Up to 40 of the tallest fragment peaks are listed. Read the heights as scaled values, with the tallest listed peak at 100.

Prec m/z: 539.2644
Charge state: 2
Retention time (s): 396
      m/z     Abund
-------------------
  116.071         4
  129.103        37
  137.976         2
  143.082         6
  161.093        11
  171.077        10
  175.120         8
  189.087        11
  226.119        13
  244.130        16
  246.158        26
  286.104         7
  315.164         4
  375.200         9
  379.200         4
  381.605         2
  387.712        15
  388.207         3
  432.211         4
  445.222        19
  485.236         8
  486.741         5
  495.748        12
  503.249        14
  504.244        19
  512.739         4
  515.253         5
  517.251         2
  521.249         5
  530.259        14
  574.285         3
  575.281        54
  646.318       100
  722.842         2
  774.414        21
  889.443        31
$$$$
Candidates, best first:
1) STDKAAEEAR (99%)
Elemental formula: C42H72N14O19 | Error: +4.1 ppm | Matched intensity: 84% | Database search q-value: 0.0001 | Stretches of unproven order: none
Identified fragments:
y1 +R	175.120
y2 +A	246.158
y3 +E	375.200
y4 +E	504.244
y5 +A	575.281
y6 +A	646.318
y7 +K	774.414
y7(2+)	387.712
y8 +D	889.443
y8(2+)	445.222
y9(2+) +T	495.748
b2 +ST	189.087
b4 +DK	432.211
b5 +A	503.249
b6 +A	574.285
y7-NH3(2+)	379.200
y9-H2O(2+)	486.741
b2-H2O	171.077
b3-H2O	286.104
b5-H2O	485.236
a2	161.093
prec-H2O(2+)	530.259
int. AA	143.082
int. DK	244.130

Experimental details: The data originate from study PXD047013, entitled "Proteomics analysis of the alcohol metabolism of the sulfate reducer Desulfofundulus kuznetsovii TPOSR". Material from Desulfofundulus sp. TPOSR was analysed. Digestion enzyme: trypsin. For these measurements the instrument was Orbitrap Exploris 480 and fragmentation was done by HCD.